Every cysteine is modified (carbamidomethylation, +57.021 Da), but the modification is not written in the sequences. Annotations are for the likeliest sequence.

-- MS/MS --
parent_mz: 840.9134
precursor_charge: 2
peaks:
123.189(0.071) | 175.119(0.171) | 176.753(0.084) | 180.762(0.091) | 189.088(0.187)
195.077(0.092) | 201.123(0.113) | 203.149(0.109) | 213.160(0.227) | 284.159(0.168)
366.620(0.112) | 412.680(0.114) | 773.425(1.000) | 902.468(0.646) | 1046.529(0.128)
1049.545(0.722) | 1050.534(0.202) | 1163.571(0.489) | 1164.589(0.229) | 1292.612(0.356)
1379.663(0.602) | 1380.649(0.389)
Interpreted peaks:
mz,ion
175.12,y(1)
773.43,y(7)
902.47,y(8)
1049.55,y(9)
1163.57,y(10)
1292.61,y(11)
1379.66,y(12)
189.09,b(2)
284.16,b(3)-H2O
201.12,internal SL
Best match: TSLSENFEGLNSNLR [0.99]
Modified residues: none | Formula: C70H113N21O27 | Theoretical neutral mass: 1679.8115 Da | Precursor error: +0.5 ppm | Cleavages seen: 8 of 14 | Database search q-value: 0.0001

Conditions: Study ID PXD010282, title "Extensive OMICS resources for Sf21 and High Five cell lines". Organisms in this study: Spodoptera frugiperda and Trichoplusia ni. The enzyme used for digestion was trypsin. Peaks come from MaxQuant's processed lists, in which most multiply charged fragments are given as 1+.